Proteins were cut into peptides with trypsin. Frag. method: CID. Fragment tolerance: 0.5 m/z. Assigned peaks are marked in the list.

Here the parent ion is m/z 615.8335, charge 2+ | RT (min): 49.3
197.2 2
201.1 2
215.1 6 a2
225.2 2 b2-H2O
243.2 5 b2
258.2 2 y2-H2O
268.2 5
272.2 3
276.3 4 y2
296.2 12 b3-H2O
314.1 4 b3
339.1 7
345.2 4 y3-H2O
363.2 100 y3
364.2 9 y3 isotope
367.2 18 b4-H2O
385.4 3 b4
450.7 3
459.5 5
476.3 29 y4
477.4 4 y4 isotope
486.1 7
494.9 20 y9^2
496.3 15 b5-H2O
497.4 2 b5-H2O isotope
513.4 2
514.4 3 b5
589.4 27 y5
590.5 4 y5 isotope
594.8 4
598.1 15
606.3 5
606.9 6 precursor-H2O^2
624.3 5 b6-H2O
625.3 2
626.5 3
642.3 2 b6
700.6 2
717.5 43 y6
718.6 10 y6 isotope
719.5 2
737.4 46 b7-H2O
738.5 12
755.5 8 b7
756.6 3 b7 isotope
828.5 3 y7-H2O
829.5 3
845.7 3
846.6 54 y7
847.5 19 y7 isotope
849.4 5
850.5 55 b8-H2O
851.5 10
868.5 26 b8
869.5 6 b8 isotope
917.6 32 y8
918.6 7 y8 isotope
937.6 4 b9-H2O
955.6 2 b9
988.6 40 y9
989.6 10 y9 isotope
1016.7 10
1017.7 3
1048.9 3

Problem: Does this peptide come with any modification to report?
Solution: No, none.

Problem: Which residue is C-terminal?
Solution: That is lysine (K).

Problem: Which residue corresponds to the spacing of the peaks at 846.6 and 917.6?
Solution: Peak-to-peak difference 71.0; matches alanine (A), residue mass 71.0.

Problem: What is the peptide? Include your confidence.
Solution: ELAAEQLISEK
Certainty: 99%

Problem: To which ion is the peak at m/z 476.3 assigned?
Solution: What appears at m/z 476.3 is y4, namely the last 4 residues (ISEK), charge 1+.

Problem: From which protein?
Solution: peptidylprolyl isomerase (SAMN02745229_02858, A0A1M6A0D5, Butyrivibrio fibrisolvens), residues 387 to 397.

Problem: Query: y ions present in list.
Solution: y2, y3, y4, y5, y6, y7, y8 and y9.

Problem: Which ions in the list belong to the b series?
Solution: b2, b3, b4, b5, b6, b7, b8 and b9.